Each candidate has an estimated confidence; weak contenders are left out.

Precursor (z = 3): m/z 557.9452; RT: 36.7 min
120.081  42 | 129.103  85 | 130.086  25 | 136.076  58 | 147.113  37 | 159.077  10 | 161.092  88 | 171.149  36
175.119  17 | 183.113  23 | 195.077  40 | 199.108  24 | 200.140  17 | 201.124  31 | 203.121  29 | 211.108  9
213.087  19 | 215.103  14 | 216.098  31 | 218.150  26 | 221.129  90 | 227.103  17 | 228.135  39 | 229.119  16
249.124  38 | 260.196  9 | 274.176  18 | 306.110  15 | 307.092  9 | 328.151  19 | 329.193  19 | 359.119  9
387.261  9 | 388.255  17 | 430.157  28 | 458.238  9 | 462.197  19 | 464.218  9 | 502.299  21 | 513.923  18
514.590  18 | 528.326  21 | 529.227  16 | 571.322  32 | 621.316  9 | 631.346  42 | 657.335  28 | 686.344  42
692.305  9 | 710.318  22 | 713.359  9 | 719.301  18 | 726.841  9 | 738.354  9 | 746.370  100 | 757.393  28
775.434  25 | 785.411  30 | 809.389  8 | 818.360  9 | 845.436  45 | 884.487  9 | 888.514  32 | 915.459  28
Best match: TFSQYTVVDENAVAK (confident, 99%)
Share of listed intensity explained: 44%
Bond coverage: 9 of 14
Observed mass: 1670.814 Da
Annotated peaks: 746.370 (y7); 221.129 (a2); 129.103 (y1-H2O); 136.076 (imm Y); 845.436 (y8); 631.346 (y6); 120.081 (imm F); 249.124 (b2); 147.113 (y1); 201.124 (y2-NH3); 430.157 (internal DENA); 218.150 (y2); 130.086 (y1-NH3); 710.318 (b6-H2O); 502.299 (y5); 200.140 (y2-H2O); 388.255 (y4); 464.218 (b4); 359.119 (internal DEN); 809.389 (b7-H2O)

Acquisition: The biological material was derived from Homo sapiens. The technique used to fragment the peptides was HCD.